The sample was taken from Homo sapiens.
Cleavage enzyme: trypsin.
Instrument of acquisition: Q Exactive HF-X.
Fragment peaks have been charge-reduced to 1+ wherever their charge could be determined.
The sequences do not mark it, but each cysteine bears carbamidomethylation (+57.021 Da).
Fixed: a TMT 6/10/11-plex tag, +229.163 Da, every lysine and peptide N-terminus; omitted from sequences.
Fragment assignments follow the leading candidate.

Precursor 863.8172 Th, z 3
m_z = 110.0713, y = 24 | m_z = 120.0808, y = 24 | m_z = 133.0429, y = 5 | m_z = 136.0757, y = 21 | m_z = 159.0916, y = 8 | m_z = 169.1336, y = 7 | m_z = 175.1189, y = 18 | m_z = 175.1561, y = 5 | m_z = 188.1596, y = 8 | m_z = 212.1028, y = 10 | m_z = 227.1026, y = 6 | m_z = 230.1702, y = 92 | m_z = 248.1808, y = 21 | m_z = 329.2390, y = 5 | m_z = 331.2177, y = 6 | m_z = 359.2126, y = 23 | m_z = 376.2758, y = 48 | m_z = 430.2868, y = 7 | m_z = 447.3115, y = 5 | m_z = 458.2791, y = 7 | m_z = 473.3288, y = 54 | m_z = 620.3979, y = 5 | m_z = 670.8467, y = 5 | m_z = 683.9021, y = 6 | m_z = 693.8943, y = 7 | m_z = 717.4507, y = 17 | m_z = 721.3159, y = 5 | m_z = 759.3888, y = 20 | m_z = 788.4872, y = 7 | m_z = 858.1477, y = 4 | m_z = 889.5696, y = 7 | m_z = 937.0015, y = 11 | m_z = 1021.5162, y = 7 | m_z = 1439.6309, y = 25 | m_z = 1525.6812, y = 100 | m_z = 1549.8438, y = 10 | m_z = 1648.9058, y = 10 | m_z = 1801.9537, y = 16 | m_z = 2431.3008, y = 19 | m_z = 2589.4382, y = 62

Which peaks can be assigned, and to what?
376.2758 = y1, 473.3288 = y2, 620.3979 = y3, 717.4507 = y4, 788.4872 = y5, 359.2126 = b1, 458.2791 = b2, 759.3888 = b4, 1021.5162 = b6, 1801.9537 = b10, 937.0015 = b11 2+, 331.2177 = a1, 430.2868 = a2, 858.1477 = parent-NH3 3+, 2589.4382 = parent, 120.0808 = immonium F, 136.0757 = immonium Y, 159.0916 = immonium W, 230.1702 = tag ion

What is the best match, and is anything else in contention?
EVWDYVFFKEAPFPK
Assignment confidence: 99%

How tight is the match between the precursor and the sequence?
The calculated value is m/z 863.8169, and the resulting error is +0.4 ppm.

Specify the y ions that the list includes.
y1, y2, y3, y4 and y5.

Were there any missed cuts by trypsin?
1 missed, following K9.